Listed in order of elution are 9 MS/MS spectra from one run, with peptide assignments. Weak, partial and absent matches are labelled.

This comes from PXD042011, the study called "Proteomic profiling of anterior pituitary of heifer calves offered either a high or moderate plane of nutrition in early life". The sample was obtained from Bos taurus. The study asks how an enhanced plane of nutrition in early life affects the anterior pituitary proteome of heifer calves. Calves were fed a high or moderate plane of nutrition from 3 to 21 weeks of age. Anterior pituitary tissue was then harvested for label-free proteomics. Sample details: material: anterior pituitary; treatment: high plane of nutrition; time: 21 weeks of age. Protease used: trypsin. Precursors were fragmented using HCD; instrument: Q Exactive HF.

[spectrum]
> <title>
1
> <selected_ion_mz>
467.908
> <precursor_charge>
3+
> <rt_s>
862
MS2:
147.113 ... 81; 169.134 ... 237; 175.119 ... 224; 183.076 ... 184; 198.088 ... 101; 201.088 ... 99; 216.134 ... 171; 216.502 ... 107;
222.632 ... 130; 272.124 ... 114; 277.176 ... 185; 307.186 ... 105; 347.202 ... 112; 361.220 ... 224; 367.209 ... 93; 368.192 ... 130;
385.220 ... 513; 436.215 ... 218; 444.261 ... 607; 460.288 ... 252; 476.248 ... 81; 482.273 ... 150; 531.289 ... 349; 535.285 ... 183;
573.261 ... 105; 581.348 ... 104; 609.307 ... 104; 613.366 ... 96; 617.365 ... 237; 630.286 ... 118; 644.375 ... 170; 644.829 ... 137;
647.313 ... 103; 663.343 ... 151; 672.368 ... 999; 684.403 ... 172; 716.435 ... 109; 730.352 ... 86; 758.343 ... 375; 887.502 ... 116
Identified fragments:
175.119 y1 +R
347.202 y3 +AT
444.261 y4 +P
222.632 y4++
531.289 y5 +S
644.375 y6 +L
573.261 b5
630.286 b6 +G
758.343 b7 +Q
436.215 b8++ +L
730.352 a7
Possible sequences: {"ARTDEGQLSPATR": "99%"}

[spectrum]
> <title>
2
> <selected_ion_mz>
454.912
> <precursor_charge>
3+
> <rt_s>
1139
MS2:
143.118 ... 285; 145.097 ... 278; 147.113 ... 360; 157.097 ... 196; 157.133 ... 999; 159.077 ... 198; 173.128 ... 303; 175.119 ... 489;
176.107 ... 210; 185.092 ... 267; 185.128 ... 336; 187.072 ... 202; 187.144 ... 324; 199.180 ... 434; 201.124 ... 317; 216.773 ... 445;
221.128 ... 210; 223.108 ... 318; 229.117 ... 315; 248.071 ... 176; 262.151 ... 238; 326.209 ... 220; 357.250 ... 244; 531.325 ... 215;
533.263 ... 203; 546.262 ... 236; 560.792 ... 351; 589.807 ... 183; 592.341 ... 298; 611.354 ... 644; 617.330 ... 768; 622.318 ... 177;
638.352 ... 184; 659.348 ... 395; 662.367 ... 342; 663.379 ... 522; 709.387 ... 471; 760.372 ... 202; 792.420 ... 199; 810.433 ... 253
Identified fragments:
147.113 y1 +K
592.341 y5
663.379 y6 +A
792.420 y7 +E
533.263 y10++ +DAS
589.807 y11++ +I
185.128 b2 +AL
157.133 a2
Possible sequences: {"ALIDASEASTTRK": "99%"}

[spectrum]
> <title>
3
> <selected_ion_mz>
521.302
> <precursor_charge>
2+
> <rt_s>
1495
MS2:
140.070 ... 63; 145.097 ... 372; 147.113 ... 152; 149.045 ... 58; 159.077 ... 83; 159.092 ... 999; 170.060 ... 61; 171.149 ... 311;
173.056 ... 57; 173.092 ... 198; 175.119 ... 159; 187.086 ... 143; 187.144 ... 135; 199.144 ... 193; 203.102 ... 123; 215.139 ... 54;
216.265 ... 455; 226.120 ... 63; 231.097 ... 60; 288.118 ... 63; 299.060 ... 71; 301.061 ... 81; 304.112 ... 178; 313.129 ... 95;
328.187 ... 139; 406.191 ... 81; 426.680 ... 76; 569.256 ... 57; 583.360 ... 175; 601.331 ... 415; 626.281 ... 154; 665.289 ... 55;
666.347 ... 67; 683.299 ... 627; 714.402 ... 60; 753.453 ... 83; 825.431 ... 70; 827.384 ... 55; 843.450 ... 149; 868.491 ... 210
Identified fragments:
147.113 y1 +K
601.331 y6
843.450 y8 +EI
199.144 b2 +VV
328.187 b3 +E
171.149 a2
Possible sequences: {"VVEIPQGATK": "90%"}

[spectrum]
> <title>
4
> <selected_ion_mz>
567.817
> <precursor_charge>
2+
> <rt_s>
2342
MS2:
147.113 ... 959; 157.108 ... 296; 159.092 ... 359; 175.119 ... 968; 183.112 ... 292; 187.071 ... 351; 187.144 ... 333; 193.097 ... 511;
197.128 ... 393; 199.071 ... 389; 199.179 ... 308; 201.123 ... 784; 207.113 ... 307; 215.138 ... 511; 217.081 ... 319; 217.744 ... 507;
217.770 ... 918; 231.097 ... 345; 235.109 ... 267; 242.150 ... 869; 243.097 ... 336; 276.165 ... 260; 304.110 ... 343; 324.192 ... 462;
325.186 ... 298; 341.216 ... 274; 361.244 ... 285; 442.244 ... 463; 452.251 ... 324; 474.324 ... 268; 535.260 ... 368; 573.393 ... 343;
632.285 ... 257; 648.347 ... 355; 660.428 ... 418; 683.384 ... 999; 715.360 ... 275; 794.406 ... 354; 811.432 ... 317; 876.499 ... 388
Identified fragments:
147.113 y1 +K
442.244 y4 +ASH
683.384 y6 +LQ
324.192 b3 +(-17.03)-QVL
452.251 b4 +Q
193.097 b2-H2O
183.112 a2
341.216 int VLQ
Possible sequences: {"(-17.03)-QVLQLQASHK": "90%"}

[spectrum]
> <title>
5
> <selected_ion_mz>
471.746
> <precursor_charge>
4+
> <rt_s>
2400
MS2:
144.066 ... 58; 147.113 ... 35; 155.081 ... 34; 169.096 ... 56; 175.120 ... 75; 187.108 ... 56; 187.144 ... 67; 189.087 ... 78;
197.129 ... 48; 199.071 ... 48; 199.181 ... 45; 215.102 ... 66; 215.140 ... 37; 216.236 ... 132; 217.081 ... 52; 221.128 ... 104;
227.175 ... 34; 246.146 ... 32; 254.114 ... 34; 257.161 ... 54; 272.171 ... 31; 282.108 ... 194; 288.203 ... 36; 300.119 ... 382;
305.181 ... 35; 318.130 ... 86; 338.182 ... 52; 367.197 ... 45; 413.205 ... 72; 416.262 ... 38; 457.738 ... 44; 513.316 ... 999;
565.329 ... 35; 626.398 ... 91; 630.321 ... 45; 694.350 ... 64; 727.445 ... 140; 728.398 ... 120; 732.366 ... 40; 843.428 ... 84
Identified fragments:
175.120 y1 +R
272.171 y2 +P
457.738 y8++
Possible sequences: {"IDSFHVTGLPDNSTKPR": "60%", "another sequence or form": "40%"}
Likely also present: DTTLPALGR, 2+, precursor 472.26. Ions: b2 217.081, b3 318.130, y4 416.262, y5 513.316, y6 626.398, y7 727.445

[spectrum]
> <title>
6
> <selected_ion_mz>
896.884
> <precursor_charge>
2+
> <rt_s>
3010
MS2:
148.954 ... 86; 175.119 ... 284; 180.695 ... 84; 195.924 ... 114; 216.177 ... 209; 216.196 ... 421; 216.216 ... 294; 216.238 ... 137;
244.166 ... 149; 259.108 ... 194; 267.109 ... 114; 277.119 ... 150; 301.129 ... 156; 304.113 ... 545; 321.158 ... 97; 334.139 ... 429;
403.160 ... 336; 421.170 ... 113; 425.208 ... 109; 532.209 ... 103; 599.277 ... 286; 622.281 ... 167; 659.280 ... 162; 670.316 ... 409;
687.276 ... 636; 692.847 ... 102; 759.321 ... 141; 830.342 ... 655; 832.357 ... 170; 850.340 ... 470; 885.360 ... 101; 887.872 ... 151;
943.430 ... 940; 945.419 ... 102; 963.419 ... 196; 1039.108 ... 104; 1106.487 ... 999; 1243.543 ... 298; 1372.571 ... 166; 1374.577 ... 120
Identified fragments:
175.119 y1 +R
425.208 y3 +SY
599.277 y5 +SS
670.316 y6 +A
830.342 y7 +C(+57.02)
943.430 y8 +L
1106.487 y9 +Y
1243.543 y10 +H
622.281 y10++
1372.571 y11 +E
832.357 y14++ +FGS
277.119 b2 +(+42.01)-SF
334.139 b3 +G
421.170 b4 +S
687.276 b6 +EH
850.340 b7 +Y
963.419 b8 +L
321.158 y2-NH3
259.108 b2-H2O
403.160 b4-H2O
532.209 b5-H2O
945.419 b8-H2O
659.280 a6
887.872 precursor-H2O++
267.109 int EH
301.129 int HY
Possible sequences: {"(+42.01)-SFGSEHYLC(+57.02)ASSSYR": "99%"}

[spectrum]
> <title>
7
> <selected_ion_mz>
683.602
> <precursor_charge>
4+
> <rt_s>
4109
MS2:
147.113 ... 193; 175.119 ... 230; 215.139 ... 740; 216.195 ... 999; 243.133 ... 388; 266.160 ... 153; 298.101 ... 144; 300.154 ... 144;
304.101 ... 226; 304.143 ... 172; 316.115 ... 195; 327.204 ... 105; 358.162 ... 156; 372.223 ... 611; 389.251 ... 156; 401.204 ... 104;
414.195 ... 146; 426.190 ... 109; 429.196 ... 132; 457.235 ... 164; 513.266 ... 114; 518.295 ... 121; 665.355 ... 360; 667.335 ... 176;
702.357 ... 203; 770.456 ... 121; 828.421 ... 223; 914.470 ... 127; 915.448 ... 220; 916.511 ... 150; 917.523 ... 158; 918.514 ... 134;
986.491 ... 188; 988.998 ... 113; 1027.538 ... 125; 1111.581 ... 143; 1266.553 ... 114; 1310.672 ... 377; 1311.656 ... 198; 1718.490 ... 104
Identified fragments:
175.119 y1 +R
389.251 y3 +TL
518.295 y4 +E
665.355 y5 +F
828.421 y6 +Y
915.448 y7 +S
986.491 y8 +A
1310.672 y11 +PVQ
988.998 y16++
243.133 b2 +IE
358.162 b3 +D
429.196 b4 +A
372.223 y3-NH3
702.357 b12-H2O++
215.139 a2
401.204 a4
266.160 int HK
298.101 int EDA-H2O
300.154 int DAI
316.115 int EDA
327.204 int INV
414.195 int DAIN
426.190 int C(+57.02)HK
Possible sequences: {"IEDAINVLQC(+57.02)HKPVQASYFETLR": "99%"}

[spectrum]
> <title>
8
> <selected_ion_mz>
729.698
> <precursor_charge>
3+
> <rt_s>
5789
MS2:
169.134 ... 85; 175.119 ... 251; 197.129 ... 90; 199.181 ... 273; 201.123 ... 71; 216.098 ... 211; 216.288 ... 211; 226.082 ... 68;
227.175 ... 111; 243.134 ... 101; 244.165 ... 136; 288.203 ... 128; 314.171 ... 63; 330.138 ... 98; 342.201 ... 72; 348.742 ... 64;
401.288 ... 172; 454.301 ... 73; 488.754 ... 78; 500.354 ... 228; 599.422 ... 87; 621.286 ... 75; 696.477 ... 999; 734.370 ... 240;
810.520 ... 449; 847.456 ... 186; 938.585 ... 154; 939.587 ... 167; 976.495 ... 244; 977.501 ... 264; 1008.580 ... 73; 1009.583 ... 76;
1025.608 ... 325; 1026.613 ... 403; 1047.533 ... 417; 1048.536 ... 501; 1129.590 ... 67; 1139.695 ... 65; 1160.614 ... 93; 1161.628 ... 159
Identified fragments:
244.165 y2 +PK
454.301 y4 +PL
227.175 b2 +LL
342.201 b3 +D
199.181 a2
Possible sequences: {"LLDFYENYFDIHYPLPK": "90%"}
Likely also present: KFESEILEAISQNPVVIIR, 3+, precursor 729.08. Ions: y1 175.119, y2 288.203, y3 401.288, y4 500.354, y5 599.422, b5 621.286, y6 696.477, b6 734.370, y7 810.520, b7 847.456, b8 976.495, y9 1025.608, b9 1047.533, b10 1160.614

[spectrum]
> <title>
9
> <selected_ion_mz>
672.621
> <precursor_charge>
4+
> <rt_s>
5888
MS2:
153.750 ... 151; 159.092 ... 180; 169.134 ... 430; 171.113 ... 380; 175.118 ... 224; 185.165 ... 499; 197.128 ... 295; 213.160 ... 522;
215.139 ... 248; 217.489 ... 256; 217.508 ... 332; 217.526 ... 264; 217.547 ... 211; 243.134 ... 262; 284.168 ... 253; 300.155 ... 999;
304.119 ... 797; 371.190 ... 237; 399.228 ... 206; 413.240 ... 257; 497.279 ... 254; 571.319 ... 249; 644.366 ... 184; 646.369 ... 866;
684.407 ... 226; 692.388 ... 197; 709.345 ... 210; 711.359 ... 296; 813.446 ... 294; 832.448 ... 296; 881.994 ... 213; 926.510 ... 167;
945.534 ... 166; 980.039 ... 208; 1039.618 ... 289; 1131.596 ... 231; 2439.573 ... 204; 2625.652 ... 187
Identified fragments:
284.168 y2 +HK
571.319 y5 +SSI
684.407 y6 +I
813.446 y7 +E
1039.618 y9 +LI
881.994 y16++
980.039 y18++ +PV
171.113 b2 +IG
300.155 b3 +E
413.240 b4 +I
711.359 b8-H2O
371.190 int GEIA
Possible sequences: {"IGEIATGSPVSTELGHVLIEISSIHK": "90%"}